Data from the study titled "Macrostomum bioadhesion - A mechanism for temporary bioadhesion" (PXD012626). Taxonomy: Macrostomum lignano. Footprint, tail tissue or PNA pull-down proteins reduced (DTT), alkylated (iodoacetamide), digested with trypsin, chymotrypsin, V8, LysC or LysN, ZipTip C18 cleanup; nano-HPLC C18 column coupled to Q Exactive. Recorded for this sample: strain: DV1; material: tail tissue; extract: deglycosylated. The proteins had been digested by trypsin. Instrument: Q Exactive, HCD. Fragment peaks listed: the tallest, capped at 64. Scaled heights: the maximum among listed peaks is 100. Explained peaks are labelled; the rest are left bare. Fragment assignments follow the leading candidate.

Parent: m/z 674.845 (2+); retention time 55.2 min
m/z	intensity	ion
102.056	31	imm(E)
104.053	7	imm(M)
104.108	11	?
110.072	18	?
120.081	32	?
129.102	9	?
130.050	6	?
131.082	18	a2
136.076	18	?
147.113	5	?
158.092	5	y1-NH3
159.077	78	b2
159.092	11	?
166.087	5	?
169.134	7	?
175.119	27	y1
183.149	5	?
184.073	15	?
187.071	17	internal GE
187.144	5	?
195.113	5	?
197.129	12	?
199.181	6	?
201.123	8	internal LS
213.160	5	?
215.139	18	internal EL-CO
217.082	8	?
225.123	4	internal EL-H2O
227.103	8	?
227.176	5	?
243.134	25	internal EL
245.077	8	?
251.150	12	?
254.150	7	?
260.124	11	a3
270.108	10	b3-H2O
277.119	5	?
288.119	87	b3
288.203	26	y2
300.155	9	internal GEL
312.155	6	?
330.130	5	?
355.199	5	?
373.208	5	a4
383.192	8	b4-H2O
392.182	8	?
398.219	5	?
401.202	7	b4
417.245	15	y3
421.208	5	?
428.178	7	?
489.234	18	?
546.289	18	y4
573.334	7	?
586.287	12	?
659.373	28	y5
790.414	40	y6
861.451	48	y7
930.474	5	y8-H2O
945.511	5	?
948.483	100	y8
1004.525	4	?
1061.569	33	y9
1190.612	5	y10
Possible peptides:
1) TGELSAMLEELR, probability 0.99
Modifications: none
Chemical formula: C56H97N15O21S
Monoisotopic mass: 1347.6704 Da
Backbone bonds with an ion: 10 of 11
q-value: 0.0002
Residues the ladder does not order: T1-G2